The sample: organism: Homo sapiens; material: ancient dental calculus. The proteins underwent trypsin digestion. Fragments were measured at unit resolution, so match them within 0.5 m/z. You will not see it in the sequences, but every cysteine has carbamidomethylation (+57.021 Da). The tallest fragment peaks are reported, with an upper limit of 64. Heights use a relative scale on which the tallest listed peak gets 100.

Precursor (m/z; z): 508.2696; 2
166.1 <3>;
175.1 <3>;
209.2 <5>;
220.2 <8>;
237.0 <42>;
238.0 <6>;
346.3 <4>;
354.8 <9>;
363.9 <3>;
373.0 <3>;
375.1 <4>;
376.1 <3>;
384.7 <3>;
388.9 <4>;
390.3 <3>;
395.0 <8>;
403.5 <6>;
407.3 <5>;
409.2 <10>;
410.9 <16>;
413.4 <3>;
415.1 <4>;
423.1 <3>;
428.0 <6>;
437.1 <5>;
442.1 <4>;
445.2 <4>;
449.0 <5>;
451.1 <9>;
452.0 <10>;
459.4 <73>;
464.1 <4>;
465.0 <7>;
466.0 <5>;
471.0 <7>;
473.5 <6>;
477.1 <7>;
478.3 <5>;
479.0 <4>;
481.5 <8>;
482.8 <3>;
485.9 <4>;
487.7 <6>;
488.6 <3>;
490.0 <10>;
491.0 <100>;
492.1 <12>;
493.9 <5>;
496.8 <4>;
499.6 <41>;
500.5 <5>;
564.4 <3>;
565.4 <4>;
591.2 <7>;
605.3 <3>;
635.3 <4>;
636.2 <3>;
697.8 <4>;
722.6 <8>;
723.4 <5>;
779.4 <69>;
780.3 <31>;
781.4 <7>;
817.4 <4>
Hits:
#1 VHGSAIFER 98%
PTMs: none
Elemental formula: C45H70N14O13
Monoisotopic mass: 1014.5247 Da
Error: -0.0 ppm
Backbone bonds with an ion: 6 of 8
Observed mass: 1014.525 Da
Stretches of unproven order: V1-H2, F7-E8
Fragment annotation: 779.4 [y(7)]; 237.0 [b(2)]; 499.6 [p-H2O++]; 780.3 [y(7) M+1]; 452.0 [b(5)]; 451.1 [y(3)]; 722.6 [y(6)]; 723.4 [y(6) M+1]; 209.2 [a(2)]; 635.3 [y(5)]; 564.4 [y(4)]; 175.1 [y(1)]